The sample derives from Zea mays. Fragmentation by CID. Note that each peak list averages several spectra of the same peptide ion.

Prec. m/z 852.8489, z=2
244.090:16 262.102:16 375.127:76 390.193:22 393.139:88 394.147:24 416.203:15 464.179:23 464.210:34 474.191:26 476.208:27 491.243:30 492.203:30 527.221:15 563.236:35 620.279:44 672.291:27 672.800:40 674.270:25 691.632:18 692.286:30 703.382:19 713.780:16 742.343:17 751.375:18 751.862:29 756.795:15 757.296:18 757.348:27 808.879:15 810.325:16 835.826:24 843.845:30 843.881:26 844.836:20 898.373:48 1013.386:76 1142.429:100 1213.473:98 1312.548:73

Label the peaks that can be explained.
390.19 y3+
491.24 y4+
620.28 y5+
898.37 y7+
1013.39 y8+
1142.43 y9+
1213.47 y10+
1312.55 y11+
262.10 b3+
393.14 b4+
492.20 b5+
563.24 b6+
692.29 b7+
713.78 y12-NH3++
756.80 y13-H2O++
757.30 y13-NH3++
244.09 b3-H2O+
375.13 b4-H2O+
474.19 b5-H2O+
674.27 b7-H2O+
464.21 a5+
843.85 parent-H2O++
394.15 b4+ 13C

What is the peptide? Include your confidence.
SSSMVAEDDYETDQK (99%)

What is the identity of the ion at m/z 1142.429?
For m/z 1142.429, the assignment is y9+: the last 9 residues (EDDYETDQK), charge 1+.

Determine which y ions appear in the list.
y3, y4, y5, y7, y8, y9, y10 and y11.

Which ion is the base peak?
It is y9+ at m/z 1142.429: the last 9 residues (EDDYETDQK), charge 1+.

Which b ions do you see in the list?
b3, b4, b5, b6 and b7.